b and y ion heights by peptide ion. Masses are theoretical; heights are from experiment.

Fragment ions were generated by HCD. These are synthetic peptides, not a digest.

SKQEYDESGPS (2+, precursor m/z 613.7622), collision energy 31
203.103	999	y2
216.134	110	b2
260.124	270	y3
344.193	60	b3
347.156	130	y4
473.235	100	b4
476.199	30	y5
561.241	10	b10^2
591.226	40	y6
636.299	90	b5
751.326	90	b6
754.289	40	y7
880.368	60	b7
967.400	70	b8
1024.422	220	b9

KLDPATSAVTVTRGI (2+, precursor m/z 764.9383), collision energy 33
242.186	100	b2
345.224	20	y3
357.213	659	b3
446.272	50	y4
525.303	30	b5
545.341	50	y5
586.835	60	y12^2
626.351	40	b6
646.388	180	y6
670.880	20	b13^2
745.457	130	y7
784.420	20	b8
816.494	140	y8
883.488	20	b9
903.526	260	y9
984.536	30	b10
1004.573	210	y10
1075.611	100	y11
1172.663	999	y12
1287.690	190	y13
1400.774	40	y14

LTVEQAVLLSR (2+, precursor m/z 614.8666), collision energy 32
175.119	170	y1
215.139	360	b2
262.151	170	y2
375.235	230	y3
443.250	60	b4
488.319	490	y4
587.388	380	y5
658.425	659	y6
786.483	819	y7
915.526	999	y8
1014.594	709	y9
1115.642	180	y10

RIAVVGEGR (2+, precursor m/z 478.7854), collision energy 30
175.119	180	y1
232.140	999	y2
270.192	20	b2
341.230	30	b3
418.204	70	y4
440.298	120	b4
517.273	90	y5
539.366	200	b5
596.388	150	b6
616.341	70	y6
687.378	360	y7
725.430	779	b7
782.452	190	b8
800.462	460	y8

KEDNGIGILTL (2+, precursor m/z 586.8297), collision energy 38
132.102	370	y1
233.150	999	y2
258.145	40	b2
329.164	20	b6^2
346.234	20	y3
357.674	30	b7^2
373.172	90	b3
487.215	50	b4
521.282	20	b10^2
544.236	160	b5
657.320	200	b6
714.342	709	b7
827.426	619	b8
940.510	150	b9

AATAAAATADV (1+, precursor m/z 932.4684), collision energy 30
315.166	662	b4
386.203	999	b5
457.241	762	b6
528.278	362	b7
629.325	350	b8

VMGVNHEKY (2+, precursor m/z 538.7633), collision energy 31
182.081	130	y1
231.116	310	b2
288.138	200	b3
310.176	110	y2
345.664	20	y5^2
387.206	20	b4
395.198	70	y6^2
423.709	250	y7^2
439.219	70	y3
448.226	50	b8^2
489.229	599	y8^2
576.278	120	y4
638.308	30	b6
690.321	170	y5
767.350	60	b7
789.389	50	y6
846.410	999	y7
895.445	30	b8
977.451	300	y8

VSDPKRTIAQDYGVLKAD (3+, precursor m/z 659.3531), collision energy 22
134.045	80	y1
187.108	80	b2
205.082	253	y2
302.135	120	b3
333.177	186	y3
383.211	27	y7^2
446.261	107	y4
449.261	80	b8^2
484.780	107	b9^2
504.753	27	y9^2
540.272	40	y10^2
545.329	27	y5
548.809	147	b10^2
602.351	213	y6
606.323	533	b11^2
687.854	173	b12^2
716.365	160	b13^2
765.414	226	y7
765.899	519	b14^2
822.441	999	b15^2
837.962	306	y15^2
880.441	80	y8
886.489	226	b16^2
895.476	120	y16^2
938.992	93	y17^2
1008.500	40	y9
1079.537	40	y10

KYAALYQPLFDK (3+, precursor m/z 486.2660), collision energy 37
147.113	333	y1
262.140	571	y2
292.166	71	b2
310.176	143	y5^2
363.203	119	b3
374.205	48	y6^2
409.208	856	y3
434.240	309	b4
522.292	333	y4
547.324	999	b5
619.345	904	y5
710.387	214	b6

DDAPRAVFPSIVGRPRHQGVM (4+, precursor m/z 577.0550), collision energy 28
150.058	80	y1
231.061	140	b2
302.098	30	b3
313.648	40	b6^2
363.182	70	b7^2
436.717	50	b8^2
478.598	659	y13^3
485.243	10	b9^2
519.275	40	y9^2
527.621	80	y14^3
568.809	140	y10^2
625.351	150	y11^2
626.289	50	b6
668.707	240	y18^3
668.867	330	y12^2
686.364	90	b19^3
692.386	220	y19^3
717.393	999	y13^2
719.387	170	b20^3
725.358	380	b7
727.367	30	y6
730.729	30	y20^3
790.928	70	y14^2
872.426	230	b8

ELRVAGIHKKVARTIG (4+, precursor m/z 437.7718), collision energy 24
243.134	30	b2
308.692	91	y6^2
337.214	363	y9^3
372.740	91	y7^2
374.908	61	y10^3
378.237	121	b10^3
393.916	182	y11^3
417.595	151	y12^3
434.938	30	b12^3
436.787	303	y8^2
446.272	91	y4
498.303	61	b4
502.651	454	y14^3
502.804	61	b9^2
505.317	908	y9^2
517.309	363	y5
540.346	333	y15^3
558.349	182	b15^3
561.859	121	y10^2
566.851	61	b10^2
590.370	999	y11^2
616.378	212	y6
625.888	333	y12^2
675.422	30	y13^2
739.446	61	b7
744.473	121	y7

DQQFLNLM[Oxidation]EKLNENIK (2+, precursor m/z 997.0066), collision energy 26
244.093	500	b2
372.151	749	b3
374.240	250	y3
519.220	749	b4
617.325	250	y5
632.304	500	b5
730.409	250	y6
811.435	500	y13^2
858.504	250	y7
859.431	500	b7
875.464	500	y14^2
923.954	500	b15^2
939.493	999	y15^2
1134.582	500	y9
1247.666	500	y10
1361.709	500	y11